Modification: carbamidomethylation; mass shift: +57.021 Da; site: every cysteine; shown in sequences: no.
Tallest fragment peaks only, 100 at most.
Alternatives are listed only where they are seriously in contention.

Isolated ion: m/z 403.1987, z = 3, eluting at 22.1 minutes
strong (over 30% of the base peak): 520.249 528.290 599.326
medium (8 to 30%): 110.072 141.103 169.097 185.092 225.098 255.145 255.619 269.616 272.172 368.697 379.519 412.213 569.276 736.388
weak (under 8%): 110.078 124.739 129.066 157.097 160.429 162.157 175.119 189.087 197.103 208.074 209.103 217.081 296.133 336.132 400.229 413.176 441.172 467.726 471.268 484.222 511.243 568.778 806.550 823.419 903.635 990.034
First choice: APSESHAGAQPR - 99%
Theoretical neutral mass: 1206.5741 Da
Mass error: +0.1 ppm
Intensity explained: 84%
From protein: Ras association domain-containing protein 7 (RASSF7, Q02833)
Residues: 331-342
Stretches of unproven order: S3-E4
Identified fragments: 110.072 [imm(H)] | 129.066 [int AG] | 141.103 [a2+] | 157.097 [int PS-CO] | 169.097 [b2+] | 175.119 [y1+] | 185.092 [int PS] | 189.087 [int SE-CO] | 197.103 [int SH-CO] | 209.103 [int HA] | 217.081 [int SE] | 225.098 [int SH] | 255.145 [y2-NH3+] | 272.172 [y2+] | 296.133 [b6-H2O++] | 368.697 [y7++] | 379.519 [y11+++] | 400.229 [y3+] | 412.213 [y8++] | 441.172 [int SESH] | 467.726 [y9-H2O++] | 471.268 [y4+] | 511.243 [y10-H2O++] | 520.249 [y10++] | 528.290 [y5+] | 568.778 [y11++] | 599.326 [y6+] | 736.388 [y7+] | 823.419 [y8+]

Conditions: Origin (species): Homo sapiens. Fragmentation method: HCD.